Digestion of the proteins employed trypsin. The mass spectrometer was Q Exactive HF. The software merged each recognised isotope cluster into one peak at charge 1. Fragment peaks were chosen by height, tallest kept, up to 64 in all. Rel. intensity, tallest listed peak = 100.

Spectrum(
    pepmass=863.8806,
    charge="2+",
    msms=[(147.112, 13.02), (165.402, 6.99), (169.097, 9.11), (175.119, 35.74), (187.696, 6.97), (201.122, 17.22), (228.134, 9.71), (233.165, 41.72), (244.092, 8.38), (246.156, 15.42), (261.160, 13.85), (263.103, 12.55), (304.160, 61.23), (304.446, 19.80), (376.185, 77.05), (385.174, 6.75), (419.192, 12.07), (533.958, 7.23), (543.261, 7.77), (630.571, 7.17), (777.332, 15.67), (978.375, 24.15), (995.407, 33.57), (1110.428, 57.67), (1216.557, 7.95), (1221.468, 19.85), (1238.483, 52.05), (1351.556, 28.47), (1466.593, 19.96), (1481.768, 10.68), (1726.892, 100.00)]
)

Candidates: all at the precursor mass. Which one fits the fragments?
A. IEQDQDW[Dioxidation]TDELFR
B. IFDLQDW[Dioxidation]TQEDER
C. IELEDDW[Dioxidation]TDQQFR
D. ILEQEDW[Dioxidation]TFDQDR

Answer: B
Per candidate, the matched b and y ions number 1 for A, 11 for B, 1 for C and 1 for D.

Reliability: probable, 90%
Labelled peaks:
y1	175.119
y2	304.160
y3	419.192
y6	777.332
y7	995.407
y8	1110.428
y9	1238.483
y10	1351.556
y11	1466.593
b2	261.160
b3	376.185
y7-NH3	978.375
y9-NH3	1221.468
a2	233.165
int(QD)	244.092
int(FD)	263.103